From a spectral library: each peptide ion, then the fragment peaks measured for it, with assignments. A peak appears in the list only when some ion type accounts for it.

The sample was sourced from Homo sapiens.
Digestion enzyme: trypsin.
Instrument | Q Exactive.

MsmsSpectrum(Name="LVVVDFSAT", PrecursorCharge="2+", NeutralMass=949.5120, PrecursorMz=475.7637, moz=[102.056, 173.095, 185.164, 191.103, 199.144, 213.160, 215.103, 217.099, 235.108, 260.124, 263.103, 312.228, 314.169, 332.125, 350.135, 362.171, 407.192, 411.296, 421.169, 449.204, 461.240, 522.219, 526.325, 621.288, 720.363], rel_int=[21, 26, 100, 15, 19, 66, 8, 8, 13, 24, 11, 27, 35, 17, 9, 7, 6, 3, 3, 4, 5, 10, 7, 5, 4], annotation=["y1-H2O", "y2-H2O", "a2", "y2", "internal VV", "b2", "internal VD", "internal FS-H2O", "internal FS", "y3-H2O", "internal DF", "b3", "internal VVD", "internal DFS-H2O", "internal DFS", "internal VDF", "y4-H2O", "b4", "internal DFSA", "internal VDFS", "internal VVDF", "y5-H2O", "b5", "y6-H2O", "y7-H2O"])
Confidence: 98%

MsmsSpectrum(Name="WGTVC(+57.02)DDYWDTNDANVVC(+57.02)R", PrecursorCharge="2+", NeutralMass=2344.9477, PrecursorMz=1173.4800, moz=[133.043, 136.076, 159.092, 175.119, 244.108, 327.145, 335.150, 345.156, 391.091, 426.212, 434.219, 533.293, 718.365, 833.391, 947.423, 1048.471, 1163.512, 1349.585, 1902.727], rel_int=[15, 20, 33, 26, 23, 23, 32, 28, 15, 19, 33, 18, 36, 25, 29, 34, 85, 100, 27], annotation=["C(cam) immonium", "Y immonium", "W immonium", "y1", "b2", "b3-H2O", "y2", "b3", "internal C(+57.02)DD", "b4-H2O", "y3", "y4", "y6", "y7", "y8", "y9", "y10", "y11", "y15"])
Confidence: 99%

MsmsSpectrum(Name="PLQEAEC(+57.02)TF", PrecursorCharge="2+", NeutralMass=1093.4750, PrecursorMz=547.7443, moz=[102.056, 120.081, 133.045, 166.087, 211.144, 267.133, 329.146, 339.203, 458.188, 468.246, 539.283, 668.323], rel_int=[14, 100, 21, 50, 12, 17, 10, 24, 5, 22, 22, 15], annotation=["E immonium", "F immonium", "C(cam) immonium", "y1", "b2", "y2", "internal QEA", "b3", "internal QEAE", "b4", "b5", "b6"])
Confidence: 99%

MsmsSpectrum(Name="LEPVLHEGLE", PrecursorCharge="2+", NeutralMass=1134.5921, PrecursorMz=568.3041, moz=[102.056, 110.072, 148.063, 215.139, 243.133, 380.192, 437.216, 447.238, 576.317, 584.267, 633.335, 697.354, 796.419, 875.463, 893.478, 1022.522], rel_int=[25, 28, 35, 100, 43, 11, 7, 25, 11, 18, 18, 18, 9, 8, 67, 9], annotation=["E immonium", "H immonium", "y1", "a2", "b2", "internal LHE", "internal LHEG", "y8++", "internal PVLHE", "y5", "internal PVLHEG", "y6", "y7", "b8", "y8", "y9"])
Confidence: 99%

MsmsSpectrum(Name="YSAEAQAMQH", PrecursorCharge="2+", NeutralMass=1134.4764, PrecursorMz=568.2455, moz=[101.072, 102.056, 110.071, 136.076, 156.076, 200.103, 223.106, 233.094, 251.103, 266.125, 267.109, 284.136, 304.131, 415.177, 486.213, 597.247, 685.308, 814.355, 885.386, 972.423], rel_int=[10, 9, 26, 100, 40, 9, 31, 26, 13, 7, 17, 8, 16, 11, 15, 10, 18, 8, 12, 10], annotation=["Q immonium", "E immonium", "H immonium", "Y immonium", "y1", "internal AQ", "a2", "b2-H2O", "b2", "y2-H2O", "y2-NH3", "y2", "b3-H2O", "y3", "y4", "y5-NH3", "y6", "y7", "y8", "y9"])
Confidence: 99%